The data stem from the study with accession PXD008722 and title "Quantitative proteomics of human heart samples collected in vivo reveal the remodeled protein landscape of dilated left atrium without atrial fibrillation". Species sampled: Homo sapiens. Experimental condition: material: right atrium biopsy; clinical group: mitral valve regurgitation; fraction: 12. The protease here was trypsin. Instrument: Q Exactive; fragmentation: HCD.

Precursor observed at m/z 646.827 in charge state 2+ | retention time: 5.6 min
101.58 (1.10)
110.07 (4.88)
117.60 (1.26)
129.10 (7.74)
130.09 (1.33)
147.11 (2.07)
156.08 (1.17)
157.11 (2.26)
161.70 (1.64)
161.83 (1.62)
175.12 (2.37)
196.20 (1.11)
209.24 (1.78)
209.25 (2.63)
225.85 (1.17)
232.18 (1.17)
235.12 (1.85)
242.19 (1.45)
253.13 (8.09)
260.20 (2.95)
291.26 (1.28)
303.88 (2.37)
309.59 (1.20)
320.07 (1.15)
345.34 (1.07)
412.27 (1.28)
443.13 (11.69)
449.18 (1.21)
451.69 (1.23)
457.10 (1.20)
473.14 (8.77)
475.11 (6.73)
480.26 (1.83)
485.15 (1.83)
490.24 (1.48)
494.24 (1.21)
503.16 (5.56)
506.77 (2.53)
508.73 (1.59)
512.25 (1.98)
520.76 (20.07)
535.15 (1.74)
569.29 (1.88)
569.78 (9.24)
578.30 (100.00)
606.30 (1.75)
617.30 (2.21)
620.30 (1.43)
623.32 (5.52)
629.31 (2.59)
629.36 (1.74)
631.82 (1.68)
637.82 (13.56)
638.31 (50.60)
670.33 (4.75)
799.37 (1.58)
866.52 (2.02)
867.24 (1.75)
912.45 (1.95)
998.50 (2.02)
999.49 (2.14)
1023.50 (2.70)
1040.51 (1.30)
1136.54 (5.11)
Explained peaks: 156.08 (y1), 253.13 (y2), 670.33 (y6), 799.37 (y7), 912.45 (y8), 1136.54 (y10), 623.32 (b5), 520.76 (b9++), 569.29 (b10++), 235.12 (y2-H2O), 606.30 (b5-NH3), 1023.50 (b9-NH3), 512.25 (b9-NH3++), 637.82 (prec-H2O++), 638.31 (prec-NH3++), 110.07 (H immonium)
Leading candidate: RSHLESSSRPH (near certain)
Chemical formula: C52H85N21O18; Calculated mass: 1291.6381 Da; Intensity explained: 37%; Backbone bonds with an ion: 6 of 10; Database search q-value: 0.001; Measured neutral mass: 1291.639 Da